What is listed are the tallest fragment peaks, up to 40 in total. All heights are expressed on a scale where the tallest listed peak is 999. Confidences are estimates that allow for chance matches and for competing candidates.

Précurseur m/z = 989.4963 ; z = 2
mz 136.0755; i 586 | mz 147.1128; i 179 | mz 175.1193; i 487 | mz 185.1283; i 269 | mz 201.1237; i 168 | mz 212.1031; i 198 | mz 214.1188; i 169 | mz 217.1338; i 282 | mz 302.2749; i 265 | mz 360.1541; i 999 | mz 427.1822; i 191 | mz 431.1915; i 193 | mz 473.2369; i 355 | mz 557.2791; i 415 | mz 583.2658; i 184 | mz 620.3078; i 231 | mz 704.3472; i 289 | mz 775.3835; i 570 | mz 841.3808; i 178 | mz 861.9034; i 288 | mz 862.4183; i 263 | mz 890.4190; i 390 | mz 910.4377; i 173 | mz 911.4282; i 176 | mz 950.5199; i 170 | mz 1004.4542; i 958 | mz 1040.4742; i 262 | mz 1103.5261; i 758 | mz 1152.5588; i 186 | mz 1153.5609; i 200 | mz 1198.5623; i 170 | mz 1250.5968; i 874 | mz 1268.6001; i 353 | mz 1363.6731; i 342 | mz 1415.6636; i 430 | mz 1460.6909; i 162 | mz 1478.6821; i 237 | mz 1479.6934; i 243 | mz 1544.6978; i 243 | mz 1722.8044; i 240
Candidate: LAAPFDLFVNDAFGTAH[Oxidation]R, probability 70%
Explained peaks:
mz 136.0755; i 586; id none | mz 147.1128; i 179; id none | mz 175.1193; i 487; id y1 | mz 185.1283; i 269; id b2 | mz 201.1237; i 168; id none | mz 212.1031; i 198; id none | mz 214.1188; i 169; id VN internal | mz 217.1338; i 282; id none | mz 302.2749; i 265; id none | mz 360.1541; i 999; id PFD internal | mz 427.1822; i 191; id none | mz 431.1915; i 193; id APFD internal | mz 473.2369; i 355; id PFDL internal | mz 557.2791; i 415; id y5 | mz 583.2658; i 184; id none | mz 620.3078; i 231; id PFDLF internal | mz 704.3472; i 289; id y6 | mz 775.3835; i 570; id y7 | mz 841.3808; i 178; id none | mz 861.9034; i 288; id y15^2+ | mz 862.4183; i 263; id none | mz 890.4190; i 390; id y8 | mz 910.4377; i 173; id none | mz 911.4282; i 176; id none | mz 950.5199; i 170; id none | mz 1004.4542; i 958; id y9 | mz 1040.4742; i 262; id none | mz 1103.5261; i 758; id y10 | mz 1152.5588; i 186; id none | mz 1153.5609; i 200; id none | mz 1198.5623; i 170; id none | mz 1250.5968; i 874; id y11 | mz 1268.6001; i 353; id none | mz 1363.6731; i 342; id y12 | mz 1415.6636; i 430; id none | mz 1460.6909; i 162; id y13-18 | mz 1478.6821; i 237; id y13 | mz 1479.6934; i 243; id y13 isotope | mz 1544.6978; i 243; id none | mz 1722.8044; i 240; id y15

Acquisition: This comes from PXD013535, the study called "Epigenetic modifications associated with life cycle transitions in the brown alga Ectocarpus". Organism(s): Ectocarpus siliculosus. Experimental condition: strain: Ec32; material: histones from isolated nuclei; extract: acid-extracted histones, SDS-PAGE gel band, protease digest. Protease for the digest: trypsin. Peptides were fragmented with HCD and the spectra were recorded on Q Exactive HF-X.